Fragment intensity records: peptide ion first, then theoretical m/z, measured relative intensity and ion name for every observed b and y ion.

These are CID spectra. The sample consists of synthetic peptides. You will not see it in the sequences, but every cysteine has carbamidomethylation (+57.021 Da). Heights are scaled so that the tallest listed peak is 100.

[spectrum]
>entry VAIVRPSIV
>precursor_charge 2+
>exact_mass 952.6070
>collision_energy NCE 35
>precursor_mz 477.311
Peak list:
[171.113 29] b2,[231.170 2] y2
[284.197 22] b3,[383.265 16] b4
[392.258 58] y7++,[415.255 66] y4
[418.771 73] b8++,[427.777 2] y8++
[539.366 64] b5,[571.356 36] y5
[670.425 71] y6,[723.451 6] b7
[783.509 100] y7,[836.535 32] b8
[854.546 10] y8

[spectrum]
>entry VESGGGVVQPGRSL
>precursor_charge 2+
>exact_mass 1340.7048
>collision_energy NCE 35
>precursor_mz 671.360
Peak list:
[229.118 3] b2,[316.150 2] b3
[375.235 2] y3,[430.193 1] b5
[432.257 2] y4,[487.215 4] b6
[529.309 100] y5,[557.304 27] y12++
[562.296 1] b12++,[586.283 25] b7
[621.826 4] y13++,[657.368 41] y6
[685.352 16] b8,[756.436 79] y7
[813.410 42] b9,[855.505 9] y8
[910.463 1] b10,[912.526 10] y9
[969.548 6] y10,[1026.569 6] y11
[1113.601 15] y12

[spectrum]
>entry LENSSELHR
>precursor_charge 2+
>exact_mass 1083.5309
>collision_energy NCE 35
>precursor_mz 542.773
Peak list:
[175.119 10] y1,[243.134 31] b2
[312.178 27] y2,[321.172 2] y5++
[357.177 7] b3,[364.688 5] y6++
[421.709 77] y7++,[425.262 24] y3
[444.209 6] b4,[486.231 30] y8++
[531.241 2] b5,[554.305 20] y4
[641.337 40] y5,[660.284 4] b6
[728.369 41] y6,[773.368 3] b7
[842.411 100] y7,[910.427 21] b8
[971.454 5] y8

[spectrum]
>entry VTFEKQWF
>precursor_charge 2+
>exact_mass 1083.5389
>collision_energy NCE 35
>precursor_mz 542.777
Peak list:
[166.086 14] y1,[201.123 26] b2
[352.166 15] y2,[369.184 2] y5++
[442.719 68] y6++,[460.237 30] b7++
[477.234 11] b4,[480.224 4] y3
[493.243 20] y7++,[605.329 4] b5
[608.319 19] y4,[733.388 25] b6
[737.362 22] y5,[884.430 100] y6
[919.467 58] b7,[985.478 7] y7

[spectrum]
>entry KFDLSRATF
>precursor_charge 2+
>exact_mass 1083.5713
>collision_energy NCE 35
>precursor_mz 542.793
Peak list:
[166.086 21] y1,[252.644 2] b4++
[267.134 6] y2,[276.171 8] b2
[338.171 1] y3,[374.211 8] b6++
[391.198 16] b3,[405.211 1] y7++
[409.730 9] b7++,[460.253 100] b8++
[478.745 2] y8++,[494.272 5] y4
[504.282 6] b4,[581.304 23] y5
[591.314 1] b5,[694.388 42] y6
[747.415 3] b6,[809.415 73] y7
[818.452 4] b7,[919.500 22] b8
[956.484 90] y8

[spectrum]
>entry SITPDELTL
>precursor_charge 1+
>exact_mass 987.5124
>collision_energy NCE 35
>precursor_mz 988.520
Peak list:
[475.276 2] y4,[514.251 2] b5
[590.303 1] y5,[643.293 10] b6
[687.356 100] y6,[756.377 42] b7
[788.404 68] y7,[857.425 35] b8
[901.488 3] y8

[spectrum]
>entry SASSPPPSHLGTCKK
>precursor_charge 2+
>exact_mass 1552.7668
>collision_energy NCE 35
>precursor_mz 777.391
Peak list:
[430.193 1] b5,[435.238 2] y3
[465.745 1] y8++,[514.271 4] y9++
[536.286 2] y4,[562.798 17] y10++
[593.308 9] y5,[611.324 100] y11++
[654.840 15] y12++,[698.356 9] y13++
[704.338 4] b14++,[706.392 7] y6
[711.331 1] b8,[733.875 2] y14++
[843.451 3] y7,[848.390 3] b9
[930.483 2] y8,[961.474 4] b10
[1018.495 2] b11,[1027.535 12] y9
[1119.543 1] b12,[1124.588 24] y10
[1221.641 21] y11,[1279.574 2] b13
[1407.669 2] b14

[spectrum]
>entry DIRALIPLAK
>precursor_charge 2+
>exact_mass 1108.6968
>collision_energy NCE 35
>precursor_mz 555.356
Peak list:
[218.150 4] y2,[390.242 5] b7++
[428.287 14] y4,[441.300 1] y8++
[482.303 2] b9++,[497.842 100] y9++
[541.371 1] y5,[569.341 2] b5
[654.455 2] y6,[682.425 20] b6
[725.492 2] y7,[892.561 9] b8
[963.599 10] b9

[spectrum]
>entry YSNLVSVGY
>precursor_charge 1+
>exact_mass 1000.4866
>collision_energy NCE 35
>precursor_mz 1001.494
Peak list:
[478.230 10] b4,[524.271 16] y5
[577.298 71] b5,[637.356 3] y6
[664.330 32] b6,[763.398 100] b7
[820.420 71] b8

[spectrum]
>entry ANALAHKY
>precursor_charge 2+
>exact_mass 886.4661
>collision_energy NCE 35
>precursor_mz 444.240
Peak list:
[182.081 31] y1,[186.087 72] b2
[257.124 71] b3,[310.176 64] y2
[316.182 2] y5++,[351.700 38] y6++
[353.703 32] b7++,[370.208 19] b4
[408.722 58] y7++,[447.235 1] y3
[518.272 100] y4,[578.305 44] b6
[631.356 72] y5,[702.393 90] y6
[706.399 44] b7,[816.436 3] y7

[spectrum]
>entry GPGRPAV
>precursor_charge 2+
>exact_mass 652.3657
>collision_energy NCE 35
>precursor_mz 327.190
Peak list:
[118.086 9] y1,[155.081 21] b2
[189.123 2] y2,[212.103 2] b3
[250.153 3] y5++,[268.651 36] b6++
[286.176 27] y3,[298.679 52] y6++
[368.204 30] b4,[442.277 4] y4
[465.257 3] b5,[499.299 100] y5
[536.294 24] b6

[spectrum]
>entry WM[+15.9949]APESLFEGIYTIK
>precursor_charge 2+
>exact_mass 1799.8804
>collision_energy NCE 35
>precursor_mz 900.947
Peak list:
[334.122 18] b2,[361.245 6] y3
[405.159 22] b3,[524.308 23] y4
[631.254 4] b5,[637.392 3] y5
[694.413 19] y6,[698.872 8] y12++
[718.286 5] b6,[734.390 21] y13++
[807.908 4] y14++,[823.456 15] y7
[831.371 12] b7,[970.524 33] y8
[978.439 5] b8,[1083.609 12] y9
[1107.482 7] b9,[1164.503 3] b10
[1170.641 12] y10,[1277.587 13] b11
[1299.683 4] y11,[1396.736 100] y12
[1440.650 5] b12,[1467.773 80] y13
[1541.698 2] b13,[1614.808 1] y14
[1654.782 4] b14

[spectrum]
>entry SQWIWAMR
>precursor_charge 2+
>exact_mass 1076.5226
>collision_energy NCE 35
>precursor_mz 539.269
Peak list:
[175.119 2] y1,[216.098 27] b2
[306.159 7] y2,[377.197 12] y3
[402.177 20] b3,[431.723 5] y6++
[495.753 2] y7++,[515.261 25] b4
[563.276 40] y4,[676.360 30] y5
[701.341 7] b5,[772.378 6] b6
[862.439 100] y6,[903.418 5] b7